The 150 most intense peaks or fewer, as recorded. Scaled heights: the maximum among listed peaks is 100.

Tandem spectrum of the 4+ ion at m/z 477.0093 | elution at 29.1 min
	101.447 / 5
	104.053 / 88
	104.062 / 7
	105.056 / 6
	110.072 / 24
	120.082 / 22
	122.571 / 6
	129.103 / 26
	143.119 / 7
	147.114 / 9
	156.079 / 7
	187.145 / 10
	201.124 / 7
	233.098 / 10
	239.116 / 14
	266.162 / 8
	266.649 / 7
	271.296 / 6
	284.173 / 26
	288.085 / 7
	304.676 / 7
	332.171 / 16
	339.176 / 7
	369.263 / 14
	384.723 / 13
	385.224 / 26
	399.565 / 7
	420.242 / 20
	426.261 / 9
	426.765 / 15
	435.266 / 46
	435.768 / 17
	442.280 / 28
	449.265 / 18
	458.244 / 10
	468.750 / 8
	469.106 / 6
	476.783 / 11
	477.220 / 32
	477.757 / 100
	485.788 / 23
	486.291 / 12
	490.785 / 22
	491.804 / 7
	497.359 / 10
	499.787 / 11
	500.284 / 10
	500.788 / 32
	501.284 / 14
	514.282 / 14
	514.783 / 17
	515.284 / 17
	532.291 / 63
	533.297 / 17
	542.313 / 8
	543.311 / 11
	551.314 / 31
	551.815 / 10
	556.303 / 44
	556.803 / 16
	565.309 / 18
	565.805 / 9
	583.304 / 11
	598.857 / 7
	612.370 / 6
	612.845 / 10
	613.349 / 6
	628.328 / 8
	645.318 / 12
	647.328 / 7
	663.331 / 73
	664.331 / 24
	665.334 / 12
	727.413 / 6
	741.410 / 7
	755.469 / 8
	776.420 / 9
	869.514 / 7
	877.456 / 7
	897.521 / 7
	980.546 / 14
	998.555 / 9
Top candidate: RVLKDDGIMTIMFTHK 99%
Formula: C84H141N23O23S2 | Calculated monoisotopic mass: 1904.0012 Da | Precursor mass error: +3.6 ppm
Explained peaks: 104.053 imm. M; 105.056 imm. M 13C; 110.072 imm. H; 120.082 imm. F; 129.103 y1-H2O; 147.114 y1; 233.098 int MT; 239.116 int TH; 266.162 y2-H2O; 266.649 y4 2+; 284.173 y2; 288.085 int DDG; 332.171 y5 2+; 369.263 b3; 385.224 y3; 449.265 b8 2+; 477.220 int MTIM; 497.359 b4; 514.282 y4-H2O; 514.783 b9 2+; 515.284 b9 2+ 13C; 532.291 y4; 533.297 y4 13C; 556.303 b10-H2O 2+; 556.803 b10-H2O 2+ 13C; 565.309 b10 2+; 612.845 b11-H2O 2+; 613.349 b11-H2O 2+ 13C; 645.318 y5-H2O; 647.328 y11 2+; 663.331 y5; 664.331 y5 13C; 665.334 y5 13C2; 727.413 b6; 776.420 y6; 877.456 y7; 897.521 b8

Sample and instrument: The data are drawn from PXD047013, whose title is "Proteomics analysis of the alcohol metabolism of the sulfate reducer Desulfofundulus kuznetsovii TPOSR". Organism(s): Desulfofundulus sp. TPOSR. Sample conditions: strain: TPOSR (DSM 110707); genome: GCF_011393055.1; material: cells; treatment: lactate (20 mM) as electron donor; time: mid-exponential phase. Cleaved with trypsin. Acquisition: HCD on Orbitrap Exploris 480.